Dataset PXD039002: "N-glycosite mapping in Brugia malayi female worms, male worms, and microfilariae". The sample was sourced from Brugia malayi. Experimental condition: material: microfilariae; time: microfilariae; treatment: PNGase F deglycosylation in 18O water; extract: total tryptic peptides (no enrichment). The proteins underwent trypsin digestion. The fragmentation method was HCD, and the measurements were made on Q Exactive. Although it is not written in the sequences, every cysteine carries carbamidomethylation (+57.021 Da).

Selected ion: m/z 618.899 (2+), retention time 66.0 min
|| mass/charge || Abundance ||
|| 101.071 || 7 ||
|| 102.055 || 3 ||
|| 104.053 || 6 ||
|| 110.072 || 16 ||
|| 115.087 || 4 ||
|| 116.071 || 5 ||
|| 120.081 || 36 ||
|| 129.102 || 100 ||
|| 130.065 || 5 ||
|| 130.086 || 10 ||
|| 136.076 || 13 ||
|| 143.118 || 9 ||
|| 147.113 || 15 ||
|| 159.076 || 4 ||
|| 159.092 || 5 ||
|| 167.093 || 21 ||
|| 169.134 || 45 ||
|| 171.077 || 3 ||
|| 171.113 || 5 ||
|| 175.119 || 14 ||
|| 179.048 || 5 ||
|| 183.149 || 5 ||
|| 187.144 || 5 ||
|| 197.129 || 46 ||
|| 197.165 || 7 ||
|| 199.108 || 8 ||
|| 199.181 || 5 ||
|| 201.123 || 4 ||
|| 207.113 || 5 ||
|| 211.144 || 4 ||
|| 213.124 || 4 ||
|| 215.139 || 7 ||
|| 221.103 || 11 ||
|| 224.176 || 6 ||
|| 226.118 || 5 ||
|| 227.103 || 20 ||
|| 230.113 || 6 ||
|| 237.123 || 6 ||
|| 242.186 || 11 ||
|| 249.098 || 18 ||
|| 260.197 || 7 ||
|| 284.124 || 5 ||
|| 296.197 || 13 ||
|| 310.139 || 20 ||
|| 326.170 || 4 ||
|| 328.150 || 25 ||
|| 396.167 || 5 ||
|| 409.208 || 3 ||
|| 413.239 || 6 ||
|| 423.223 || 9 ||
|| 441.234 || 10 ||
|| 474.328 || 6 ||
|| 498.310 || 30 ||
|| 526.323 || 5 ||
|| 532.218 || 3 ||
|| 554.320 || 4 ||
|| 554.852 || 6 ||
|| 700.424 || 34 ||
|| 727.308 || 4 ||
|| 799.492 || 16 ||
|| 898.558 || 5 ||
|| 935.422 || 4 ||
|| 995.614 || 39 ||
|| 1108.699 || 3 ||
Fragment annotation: 147.113 -> y1 | 260.197 -> y2 | 474.328 -> y4 | 700.424 -> y6 | 799.492 -> y7 | 898.558 -> y8 | 995.614 -> y9 | 498.310 -> y9(2+) | 1108.699 -> y10 | 554.852 -> y10(2+) | 242.186 -> b2 | 129.102 -> y1-H2O | 130.086 -> y1-NH3 | 224.176 -> b2-H2O | 296.197 -> internal-PVV | 310.139 -> internal-PET-H2O | 326.170 -> internal-VPE | 328.150 -> internal-PET | 441.234 -> internal-PETI | 554.320 -> internal-PETIL | 102.055 -> imm. E
Match: KLPVVPETILK
How sure: 0.99
Elemental formula: C59H105N13O15 | Cleavages seen: 8 of 10 | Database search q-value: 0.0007 | Protein: Large ribosomal subunit protein uL30 (bma-rpl-7, A0A0I9N3I6) | Residues: 11-21 | Organism: Brugia malayi | Neutral mass: 1235.783 Da | Residues the ladder does not order: P6-E7, T8-I9